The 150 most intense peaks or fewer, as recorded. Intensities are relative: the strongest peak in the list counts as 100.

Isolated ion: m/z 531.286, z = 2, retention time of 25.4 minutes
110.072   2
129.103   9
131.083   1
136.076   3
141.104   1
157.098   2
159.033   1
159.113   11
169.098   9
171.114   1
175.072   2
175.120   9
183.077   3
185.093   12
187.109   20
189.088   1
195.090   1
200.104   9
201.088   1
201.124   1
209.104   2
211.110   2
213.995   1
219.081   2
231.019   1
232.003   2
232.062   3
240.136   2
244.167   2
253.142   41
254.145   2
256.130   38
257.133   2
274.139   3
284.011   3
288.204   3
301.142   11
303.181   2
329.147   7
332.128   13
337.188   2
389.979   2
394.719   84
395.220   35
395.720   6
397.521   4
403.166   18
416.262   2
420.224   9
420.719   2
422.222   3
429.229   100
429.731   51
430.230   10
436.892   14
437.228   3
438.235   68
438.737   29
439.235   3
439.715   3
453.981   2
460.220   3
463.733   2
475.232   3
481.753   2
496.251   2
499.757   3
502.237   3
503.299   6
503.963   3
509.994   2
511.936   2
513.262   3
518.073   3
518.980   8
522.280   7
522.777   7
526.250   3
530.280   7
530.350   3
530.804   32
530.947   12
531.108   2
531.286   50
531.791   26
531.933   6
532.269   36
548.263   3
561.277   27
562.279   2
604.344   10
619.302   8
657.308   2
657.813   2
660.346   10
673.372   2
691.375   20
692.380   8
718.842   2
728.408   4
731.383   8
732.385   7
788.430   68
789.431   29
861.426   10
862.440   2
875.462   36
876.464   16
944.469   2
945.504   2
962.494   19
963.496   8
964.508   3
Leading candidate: VSSPSTSLQR 99%
From protein: Dystrophin (DMD, P11532) | Residues: 3611-3620 | Protein's organism: Homo sapiens
Ion assignments:
429.23  y8-H2O 2+
394.72  y7 2+
438.24  y8 2+
788.43  y7
429.73  y8-H2O 2+ iso1
531.29  precursor 2+
256.13  b3-H2O
875.46  y8
395.22  y7 2+ iso1
789.43  y7 iso1
438.74  y8 2+ iso1
531.79  precursor 2+ iso1
187.11  b2
691.38  y6
962.49  y9
876.46  y8 iso1
185.09  internal SP
159.11  a2
604.34  y5
430.23  internal TSLQ
169.10  b2-H2O
175.12  y1
692.38  y6 iso1
963.50  y9 iso1
522.28  precursor-H2O 2+
503.30  y4
395.72  y7 2+ iso2
439.24  y8 2+ iso2
274.14  b3
257.13  b3-H2O iso1
157.10  internal SP-CO
673.37  y6-H2O
481.75  y9 2+
303.18  y2
416.26  y3
175.07  internal SS
337.19  y6-H2O 2+
201.12  internal SL
189.09  internal ST

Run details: In terms of species, the sample is from Homo sapiens. The technique used to fragment the peptides was HCD.